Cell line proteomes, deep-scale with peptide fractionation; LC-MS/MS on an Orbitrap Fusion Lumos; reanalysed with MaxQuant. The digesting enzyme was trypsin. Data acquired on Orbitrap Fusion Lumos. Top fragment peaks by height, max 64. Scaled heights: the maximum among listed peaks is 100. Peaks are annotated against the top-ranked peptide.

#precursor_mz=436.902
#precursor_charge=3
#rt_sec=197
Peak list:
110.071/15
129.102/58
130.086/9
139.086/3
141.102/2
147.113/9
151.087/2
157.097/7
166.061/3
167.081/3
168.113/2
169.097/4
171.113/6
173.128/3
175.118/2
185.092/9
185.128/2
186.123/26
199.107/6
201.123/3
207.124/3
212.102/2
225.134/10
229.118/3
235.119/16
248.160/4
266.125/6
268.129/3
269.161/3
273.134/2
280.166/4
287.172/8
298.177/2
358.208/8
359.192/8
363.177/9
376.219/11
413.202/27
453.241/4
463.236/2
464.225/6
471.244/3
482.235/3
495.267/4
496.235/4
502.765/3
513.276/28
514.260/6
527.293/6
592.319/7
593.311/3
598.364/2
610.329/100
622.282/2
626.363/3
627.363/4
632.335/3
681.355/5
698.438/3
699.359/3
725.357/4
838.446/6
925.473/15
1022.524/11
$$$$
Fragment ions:
m/z 147.11: y1
m/z 248.16: y2
m/z 376.22: y3
m/z 513.28: y4
m/z 610.33: y5
m/z 725.36: y6
m/z 838.45: y7
m/z 925.47: y8
m/z 463.24: y8++
m/z 1022.52: y9
m/z 186.12: b2
m/z 287.17: b3
m/z 699.36: b7
m/z 129.10: y1-H2O
m/z 130.09: y1-NH3
m/z 358.21: y3-H2O
m/z 359.19: y3-NH3
m/z 495.27: y4-H2O
m/z 592.32: y5-H2O
m/z 502.77: y9-H2O++
m/z 168.11: b2-H2O
m/z 169.10: b2-NH3
m/z 269.16: b3-H2O
m/z 453.24: b5-H2O
m/z 681.36: b7-H2O
m/z 157.10: internal-PS-CO
m/z 167.08: internal-PS-H2O
m/z 171.11: internal-TP-CO
m/z 173.13: internal-SL-CO
m/z 185.09: internal-PS
m/z 199.11: internal-TP
m/z 201.12: internal-SL
m/z 207.12: internal-PH-CO
m/z 229.12: internal-LD
m/z 235.12: internal-PH
m/z 266.13: internal-HQ
m/z 280.17: internal-PSL-H2O
m/z 298.18: internal-PSL
m/z 363.18: internal-PHQ
m/z 413.20: internal-PSLD
m/z 464.23: internal-PHQT
m/z 110.07: imm. H
Candidate: GKTPSLDPHQTK
Confidence in the match: very strong, 99%
Elemental formula: C56H93N17O19
Theoretical neutral mass: 1307.6834 Da
Intensity explained: 87%
Measured neutral mass: 1307.684 Da